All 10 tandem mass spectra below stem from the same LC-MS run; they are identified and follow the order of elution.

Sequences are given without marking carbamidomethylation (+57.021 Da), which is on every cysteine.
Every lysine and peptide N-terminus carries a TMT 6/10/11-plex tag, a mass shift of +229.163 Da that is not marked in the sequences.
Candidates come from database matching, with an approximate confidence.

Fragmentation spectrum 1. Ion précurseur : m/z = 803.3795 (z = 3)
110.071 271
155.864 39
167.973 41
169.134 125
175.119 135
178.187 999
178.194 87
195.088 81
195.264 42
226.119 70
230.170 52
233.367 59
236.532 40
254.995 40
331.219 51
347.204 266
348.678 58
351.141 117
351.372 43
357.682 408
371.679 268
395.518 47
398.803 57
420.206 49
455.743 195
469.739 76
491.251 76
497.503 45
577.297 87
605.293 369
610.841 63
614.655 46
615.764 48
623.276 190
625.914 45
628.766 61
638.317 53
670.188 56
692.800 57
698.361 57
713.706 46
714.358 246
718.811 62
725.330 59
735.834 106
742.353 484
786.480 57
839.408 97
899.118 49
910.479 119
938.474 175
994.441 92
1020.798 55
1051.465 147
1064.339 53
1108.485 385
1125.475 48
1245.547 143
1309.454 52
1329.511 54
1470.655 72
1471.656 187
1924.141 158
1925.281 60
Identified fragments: 175.12 [y1], 347.20 [y3], 994.44 [y9], 1051.47 [y10], 1108.49 [y11], 1245.55 [y12], 623.28 [y12(2+)], 1470.66 [y14], 735.83 [y14(2+)], 331.22 [b1], 491.25 [b2], 605.29 [b3], 742.35 [b4], 371.68 [b4(2+)], 839.41 [b5], 420.21 [b5(2+)], 938.47 [b6], 469.74 [b6(2+)], 725.33 [b4-NH3], 577.30 [a3], 714.36 [a4], 910.48 [a6], 195.09 [internal-HG], 226.12 [internal-PQ], 110.07 [H immonium], 230.17 [cleaved tag]
Candidate: TCNHPVPQHGGPFCAGDATR
Certainty: firm
Also possible: n/a
Modified residues: only the fixed ones
Chemical formula: C98[13C]4H155N32[15N]O31S2
Precursor error: +2.2 ppm
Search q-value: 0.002
From protein: Properdin (CFP, P27918)
Species: Homo sapiens

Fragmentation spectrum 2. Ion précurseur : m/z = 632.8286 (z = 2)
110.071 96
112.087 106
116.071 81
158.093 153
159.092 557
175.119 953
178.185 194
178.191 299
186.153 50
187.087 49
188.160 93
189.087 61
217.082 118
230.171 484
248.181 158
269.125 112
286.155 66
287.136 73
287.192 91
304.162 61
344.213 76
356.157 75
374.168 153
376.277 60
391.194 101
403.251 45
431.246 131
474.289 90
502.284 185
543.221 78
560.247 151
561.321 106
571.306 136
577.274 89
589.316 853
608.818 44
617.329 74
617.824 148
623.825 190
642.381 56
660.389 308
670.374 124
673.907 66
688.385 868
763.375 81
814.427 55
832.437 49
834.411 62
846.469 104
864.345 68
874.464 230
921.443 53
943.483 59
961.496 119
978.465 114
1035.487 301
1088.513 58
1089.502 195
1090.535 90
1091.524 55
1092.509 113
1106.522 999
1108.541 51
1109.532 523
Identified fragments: 175.12 [y1], 304.16 [y2], 391.19 [y3], 577.27 [y4], 763.38 [y6], 834.41 [y7], 921.44 [y8], 978.47 [y9], 287.19 [b1], 344.21 [b2], 431.25 [b3], 502.28 [b4], 589.32 [b5], 688.39 [b6], 874.46 [b7], 961.50 [b8], 1090.54 [b9], 158.09 [y1-NH3], 287.14 [y2-NH3], 374.17 [y3-NH3], 560.25 [y4-NH3], 571.31 [b5-H2O], 670.37 [b6-H2O], 943.48 [b8-H2O], 403.25 [a3], 474.29 [a4], 561.32 [a5], 660.39 [a6], 846.47 [a7], 623.83 [precursor-H2O(2+)], 189.09 [internal-SE-CO], 217.08 [internal-SE], 286.16 [internal-VW], 112.09 [R-NH3 immonium], 159.09 [W immonium], 230.17 [cleaved tag]
Candidate: GGSASVWSER
Certainty: firm
Also possible: n/a
Modified residues: only the fixed ones
Chemical formula: C51[13C]4H86N15[15N]O18
Precursor error: +1.3 ppm
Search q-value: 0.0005
From protein: Aldehyde dehydrogenase family 16 member A1 (ALDH16A1, Q8IZ83)
Species: Homo sapiens

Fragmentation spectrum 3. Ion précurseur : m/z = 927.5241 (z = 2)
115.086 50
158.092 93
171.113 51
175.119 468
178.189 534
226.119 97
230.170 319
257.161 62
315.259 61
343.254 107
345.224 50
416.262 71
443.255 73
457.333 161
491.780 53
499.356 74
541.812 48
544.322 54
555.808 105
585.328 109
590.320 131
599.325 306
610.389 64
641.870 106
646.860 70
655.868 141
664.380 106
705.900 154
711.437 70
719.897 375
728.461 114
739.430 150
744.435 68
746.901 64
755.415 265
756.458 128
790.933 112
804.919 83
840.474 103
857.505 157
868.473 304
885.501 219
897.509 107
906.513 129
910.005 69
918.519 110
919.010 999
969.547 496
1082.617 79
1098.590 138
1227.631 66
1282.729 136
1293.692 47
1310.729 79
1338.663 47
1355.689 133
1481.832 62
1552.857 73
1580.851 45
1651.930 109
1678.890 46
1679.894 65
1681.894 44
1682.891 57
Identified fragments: 175.12 [y1], 345.22 [y3], 416.26 [y4], 544.32 [y5], 744.44 [y7], 969.55 [y9], 1098.59 [y10], 1227.63 [y11], 1355.69 [y12], 343.25 [b1], 499.36 [b2], 756.46 [b4], 885.50 [b5], 555.81 [b7(2+)], 599.33 [b8(2+)], 1310.73 [b9], 655.87 [b9(2+)], 719.90 [b10(2+)], 755.42 [b11(2+)], 1580.85 [b12], 790.93 [b12(2+)], 840.47 [b13(2+)], 158.09 [y1-NH3], 257.16 [y2-NH3], 1338.66 [y12-NH3], 610.39 [b3-NH3], 739.43 [b4-NH3], 868.47 [b5-NH3], 590.32 [b8-H2O(2+)], 1293.69 [b9-NH3], 646.86 [b9-H2O(2+)], 746.90 [b11-NH3(2+)], 315.26 [a1], 728.46 [a4], 857.51 [a5], 1282.73 [a9], 1552.86 [a12], 918.52 [precursor-H2O(2+)], 919.01 [precursor-NH3(2+)], 171.11 [internal-AV], 226.12 [internal-PQ], 230.17 [cleaved tag]
Candidate: LRQEEPQSLQAAVR
Certainty: firm
Also possible: n/a
Modified residues: only the fixed ones
Chemical formula: C76[13C]4H137N24[15N]O25
Precursor error: +0.8 ppm
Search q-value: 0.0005
From protein: Protein PML (PML, P29590)
Species: Homo sapiens

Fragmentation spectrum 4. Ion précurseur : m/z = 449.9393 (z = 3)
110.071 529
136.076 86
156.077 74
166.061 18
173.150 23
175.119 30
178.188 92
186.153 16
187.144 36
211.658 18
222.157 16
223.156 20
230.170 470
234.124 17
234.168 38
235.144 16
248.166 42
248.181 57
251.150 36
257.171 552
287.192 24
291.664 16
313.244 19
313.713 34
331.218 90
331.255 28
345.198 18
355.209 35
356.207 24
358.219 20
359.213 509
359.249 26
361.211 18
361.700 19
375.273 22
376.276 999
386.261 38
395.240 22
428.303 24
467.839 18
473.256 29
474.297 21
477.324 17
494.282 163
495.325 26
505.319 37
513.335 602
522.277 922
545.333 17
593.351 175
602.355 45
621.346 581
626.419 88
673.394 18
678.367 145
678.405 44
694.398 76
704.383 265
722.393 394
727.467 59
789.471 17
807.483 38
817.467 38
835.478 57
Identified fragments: 376.28 [y1], 513.34 [y2], 257.17 [y2(2+)], 626.42 [y3], 313.71 [y3(2+)], 727.47 [y4], 359.21 [b1], 522.28 [b2], 621.35 [b3], 722.39 [b4], 835.48 [b5], 359.25 [y1-NH3], 495.33 [y2-H2O], 704.38 [b4-H2O], 817.47 [b5-H2O], 331.22 [a1], 494.28 [a2], 593.35 [a3], 694.40 [a4], 807.48 [a5], 223.16 [internal-LH-CO], 251.15 [internal-LH], 110.07 [H immonium], 136.08 [Y immonium], 230.17 [cleaved tag]
Candidate: EYVTLHK
Certainty: firm
Also possible: n/a
Modified residues: only the fixed ones
Chemical formula: C57[13C]8H104N12[15N]2O16
Precursor error: -0.2 ppm
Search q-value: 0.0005
From protein: Hormone-sensitive lipase (LIPE, Q05469)
Species: Homo sapiens

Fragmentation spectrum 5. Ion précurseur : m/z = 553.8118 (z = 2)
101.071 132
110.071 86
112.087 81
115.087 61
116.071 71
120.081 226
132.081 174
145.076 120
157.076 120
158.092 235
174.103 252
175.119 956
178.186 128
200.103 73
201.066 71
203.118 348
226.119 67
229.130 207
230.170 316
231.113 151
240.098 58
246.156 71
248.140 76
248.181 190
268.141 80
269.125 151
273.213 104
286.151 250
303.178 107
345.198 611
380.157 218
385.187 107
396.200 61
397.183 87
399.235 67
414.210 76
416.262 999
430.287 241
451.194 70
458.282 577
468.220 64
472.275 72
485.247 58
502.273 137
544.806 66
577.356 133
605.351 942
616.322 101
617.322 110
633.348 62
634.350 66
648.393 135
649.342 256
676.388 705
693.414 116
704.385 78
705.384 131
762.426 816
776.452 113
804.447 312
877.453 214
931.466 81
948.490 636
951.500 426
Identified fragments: 175.12 [y1], 303.18 [y2], 502.27 [y4], 649.34 [y5], 762.43 [y6], 345.20 [b1], 458.28 [b2], 605.35 [b3], 676.39 [b4], 804.45 [b5], 158.09 [y1-NH3], 286.15 [y2-NH3], 414.21 [y3-NH3], 485.25 [y4-NH3], 430.29 [a2], 577.36 [a3], 648.39 [a4], 776.45 [a5], 544.81 [precursor-H2O(2+)], 200.10 [internal-AQ], 101.07 [Q immonium], 112.09 [R-NH3 immonium], 120.08 [F immonium], 230.17 [cleaved tag]
Candidate: DIFAQQR
Certainty: firm
Also possible: n/a
Modified residues: only the fixed ones
Chemical formula: C46[13C]4H80N13[15N]O14
Precursor error: +0.7 ppm
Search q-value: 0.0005
From protein: Rho GTPase-activating protein 18 (ARHGAP18, Q8N392)
Species: Homo sapiens

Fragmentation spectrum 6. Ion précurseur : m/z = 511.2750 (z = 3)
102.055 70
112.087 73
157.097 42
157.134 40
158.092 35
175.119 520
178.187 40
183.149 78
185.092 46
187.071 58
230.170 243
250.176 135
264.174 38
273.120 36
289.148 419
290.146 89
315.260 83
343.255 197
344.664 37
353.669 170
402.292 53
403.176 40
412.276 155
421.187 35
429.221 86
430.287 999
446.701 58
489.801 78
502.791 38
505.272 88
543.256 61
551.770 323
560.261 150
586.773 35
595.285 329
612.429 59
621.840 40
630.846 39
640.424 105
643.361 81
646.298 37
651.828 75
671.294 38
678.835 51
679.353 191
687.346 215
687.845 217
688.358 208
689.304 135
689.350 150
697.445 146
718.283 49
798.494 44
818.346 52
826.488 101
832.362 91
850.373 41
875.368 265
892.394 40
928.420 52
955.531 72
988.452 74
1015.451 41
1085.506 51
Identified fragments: 175.12 [y1], 290.15 [y2], 289.15 [y4(2+)], 353.67 [y5(2+)], 892.39 [y7], 446.70 [y7(2+)], 551.77 [y9(2+)], 595.29 [y10(2+)], 343.26 [b1], 430.29 [b2], 640.42 [b4], 697.45 [b5], 826.49 [b6], 955.53 [b7], 621.84 [b9(2+)], 679.35 [b10(2+)], 158.09 [y1-NH3], 273.12 [y2-NH3], 429.22 [y3-NH3], 560.26 [y4-NH3], 689.30 [y5-NH3], 344.66 [y5-H2O(2+)], 818.35 [y6-NH3], 875.37 [y7-NH3], 988.45 [y8-NH3], 1085.51 [y9-NH3], 543.26 [y9-NH3(2+)], 586.77 [y10-NH3(2+)], 412.28 [b2-H2O], 315.26 [a1], 402.29 [a2], 612.43 [a4], 798.49 [a6], 505.27 [precursor-H2O(3+)], 157.10 [internal-SP-CO], 185.09 [internal-SP], 187.07 [internal-GE], 403.18 [internal-MRD], 102.06 [E immonium], 112.09 [R-NH3 immonium], 230.17 [cleaved tag]
Candidate: LSPLGEEMRDR
Certainty: firm
Also possible: n/a
Modified residues: only the fixed ones
Chemical formula: C61[13C]4H111N18[15N]O21S
Precursor error: +0.3 ppm
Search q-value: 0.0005
From protein: Apolipoprotein A-I (APOA1, P02647)
Species: Homo sapiens

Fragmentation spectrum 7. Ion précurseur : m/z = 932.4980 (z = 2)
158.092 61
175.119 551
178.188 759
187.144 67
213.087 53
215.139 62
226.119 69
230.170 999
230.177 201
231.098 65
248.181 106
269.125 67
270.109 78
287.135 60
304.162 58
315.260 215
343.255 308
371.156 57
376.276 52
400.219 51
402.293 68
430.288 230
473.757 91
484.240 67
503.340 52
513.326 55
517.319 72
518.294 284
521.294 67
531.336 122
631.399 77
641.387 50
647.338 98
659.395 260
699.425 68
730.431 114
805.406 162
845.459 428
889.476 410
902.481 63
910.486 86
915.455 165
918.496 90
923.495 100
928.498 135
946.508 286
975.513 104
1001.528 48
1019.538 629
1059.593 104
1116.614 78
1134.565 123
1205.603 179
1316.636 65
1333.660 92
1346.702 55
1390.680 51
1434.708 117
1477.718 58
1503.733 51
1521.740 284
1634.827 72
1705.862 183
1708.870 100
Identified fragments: 175.12 [y1], 304.16 [y2], 518.29 [y4], 647.34 [y5], 805.41 [y7], 918.50 [y8], 1019.54 [y9], 1134.57 [y10], 1205.60 [y11], 1333.66 [y12], 1434.71 [y13], 1521.74 [y14], 343.26 [b1], 430.29 [b2], 531.34 [b3], 659.40 [b4], 730.43 [b5], 845.46 [b6], 946.51 [b7], 1059.59 [b8], 1116.61 [b9], 1346.70 [b11], 158.09 [y1-NH3], 287.14 [y2-NH3], 400.22 [y3-NH3], 1001.53 [y9-H2O], 1316.64 [y12-NH3], 1503.73 [y14-H2O], 513.33 [b3-H2O], 641.39 [b4-H2O], 928.50 [b7-H2O], 315.26 [a1], 402.29 [a2], 503.34 [a3], 631.40 [a4], 923.50 [precursor-H2O(2+)], 187.14 [internal-TI-CO], 213.09 [internal-TE-H2O], 215.14 [internal-TI], 231.10 [internal-TE], 230.17 [cleaved tag]
Candidate: ISTQADTIGTETLER
Certainty: firm
Also possible: n/a
Modified residues: only the fixed ones
Chemical formula: C75[13C]4H135N20[15N]O30
Precursor error: +1.4 ppm
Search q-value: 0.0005
From protein: Hemoglobin subunit zeta (HBZ, P02008)
Species: Homo sapiens

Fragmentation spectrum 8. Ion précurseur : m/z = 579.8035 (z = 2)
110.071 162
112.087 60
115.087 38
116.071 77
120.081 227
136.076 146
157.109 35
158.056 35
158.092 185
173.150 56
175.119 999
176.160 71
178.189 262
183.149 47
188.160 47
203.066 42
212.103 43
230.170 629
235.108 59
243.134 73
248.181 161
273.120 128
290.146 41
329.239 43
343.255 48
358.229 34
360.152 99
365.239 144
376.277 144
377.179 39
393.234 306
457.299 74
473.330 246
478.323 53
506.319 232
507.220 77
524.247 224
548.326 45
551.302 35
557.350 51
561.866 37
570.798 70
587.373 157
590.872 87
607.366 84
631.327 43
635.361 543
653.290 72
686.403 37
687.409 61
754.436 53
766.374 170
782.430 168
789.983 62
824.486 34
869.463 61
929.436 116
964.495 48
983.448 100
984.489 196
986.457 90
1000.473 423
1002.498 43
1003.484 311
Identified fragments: 175.12 [y1], 290.15 [y2], 377.18 [y3], 524.25 [y4], 653.29 [y5], 766.37 [y6], 393.23 [b1], 506.32 [b2], 635.36 [b3], 782.43 [b4], 869.46 [b5], 984.49 [b6], 157.11 [y1-H2O], 158.09 [y1-NH3], 273.12 [y2-NH3], 360.15 [y3-NH3], 507.22 [y4-NH3], 365.24 [a1], 478.32 [a2], 607.37 [a3], 754.44 [a4], 570.80 [precursor-H2O(2+)], 203.07 [internal-SD], 235.11 [internal-FS], 243.13 [internal-LE], 112.09 [R-NH3 immonium], 120.08 [F immonium], 136.08 [Y immonium], 230.17 [cleaved tag]
Candidate: YLEFSDR
Certainty: firm
Also possible: n/a
Modified residues: only the fixed ones
Chemical formula: C50[13C]4H80N11[15N]O16
Precursor error: +0.4 ppm
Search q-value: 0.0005
From protein: Microtubule-actin cross-linking factor 1, isoforms 1/2/3/4/5 (MACF1, Q9UPN3)
Species: Homo sapiens

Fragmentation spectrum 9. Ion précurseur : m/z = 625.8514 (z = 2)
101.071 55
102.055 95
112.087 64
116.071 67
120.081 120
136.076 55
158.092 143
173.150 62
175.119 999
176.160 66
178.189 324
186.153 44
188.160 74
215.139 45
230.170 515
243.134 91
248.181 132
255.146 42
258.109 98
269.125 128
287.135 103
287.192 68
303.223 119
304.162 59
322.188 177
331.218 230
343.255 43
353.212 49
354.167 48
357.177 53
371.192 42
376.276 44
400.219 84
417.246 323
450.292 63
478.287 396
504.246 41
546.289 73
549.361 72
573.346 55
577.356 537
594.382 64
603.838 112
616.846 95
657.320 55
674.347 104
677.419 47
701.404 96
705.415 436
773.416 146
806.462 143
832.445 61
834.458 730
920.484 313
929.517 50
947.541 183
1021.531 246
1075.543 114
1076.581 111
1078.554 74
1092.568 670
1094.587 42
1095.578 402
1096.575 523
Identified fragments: 175.12 [y1], 304.16 [y2], 417.25 [y3], 546.29 [y4], 674.35 [y5], 773.42 [y6], 920.48 [y7], 331.22 [b1], 478.29 [b2], 577.36 [b3], 705.42 [b4], 834.46 [b5], 947.54 [b6], 1076.58 [b7], 158.09 [y1-NH3], 287.14 [y2-NH3], 400.22 [y3-NH3], 657.32 [y5-NH3], 303.22 [a1], 450.29 [a2], 549.36 [a3], 677.42 [a4], 806.46 [a5], 616.85 [precursor-H2O(2+)], 215.14 [internal-EL-CO], 243.13 [internal-EL], 258.11 [internal-QE], 357.18 [internal-VQE], 371.19 [internal-QEL], 504.25 [internal-FVQE], 101.07 [Q immonium], 102.06 [E immonium], 112.09 [R-NH3 immonium], 120.08 [F immonium], 230.17 [cleaved tag]
Candidate: TFVQELER
Certainty: firm
Also possible: n/a
Modified residues: only the fixed ones
Chemical formula: C53[13C]4H92N13[15N]O17
Precursor error: +1.0 ppm
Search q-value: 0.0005
From protein: Unconventional myosin-XVIIIa (MYO18A, Q92614)
Species: Homo sapiens

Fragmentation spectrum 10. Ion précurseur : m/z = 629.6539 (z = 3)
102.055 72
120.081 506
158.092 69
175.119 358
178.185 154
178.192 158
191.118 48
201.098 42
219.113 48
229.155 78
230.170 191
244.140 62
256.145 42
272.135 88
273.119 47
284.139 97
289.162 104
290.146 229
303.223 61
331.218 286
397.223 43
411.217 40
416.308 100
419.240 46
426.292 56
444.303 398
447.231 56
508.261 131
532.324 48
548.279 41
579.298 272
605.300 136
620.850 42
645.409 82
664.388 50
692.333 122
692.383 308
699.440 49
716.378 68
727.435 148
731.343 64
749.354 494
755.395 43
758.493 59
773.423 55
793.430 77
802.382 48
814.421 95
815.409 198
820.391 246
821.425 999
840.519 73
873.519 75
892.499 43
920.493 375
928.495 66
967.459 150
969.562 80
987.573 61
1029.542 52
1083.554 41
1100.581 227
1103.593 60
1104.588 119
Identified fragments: 175.12 [y1], 447.23 [y4], 548.28 [y5], 605.30 [y6], 692.33 [y7], 749.35 [y8], 820.39 [y9], 967.46 [y10], 508.26 [b2], 579.30 [b3], 692.38 [b4], 821.43 [b5], 920.49 [b6], 158.09 [y1-NH3], 731.34 [y8-H2O], 802.38 [y9-H2O], 664.39 [a4], 793.43 [a5], 892.50 [a6], 191.12 [internal-FA-CO], 219.11 [internal-FA], 273.12 [internal-SGQ], 102.06 [E immonium], 120.08 [F immonium], 230.17 [cleaved tag]
Candidate: YDALEVFAGSGTSGQR
Certainty: firm
Also possible: n/a
Modified residues: only the fixed ones
Chemical formula: C79[13C]4H128N21[15N]O28
Precursor error: +1.4 ppm
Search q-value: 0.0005
From protein: Procollagen C-endopeptidase enhancer 1 (PCOLCE, Q15113)
Species: Homo sapiens

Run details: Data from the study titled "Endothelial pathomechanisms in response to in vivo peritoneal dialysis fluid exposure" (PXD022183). Species of origin: Homo sapiens. Proteins were cut into peptides with trypsin. These are HCD spectra acquired on Q Exactive.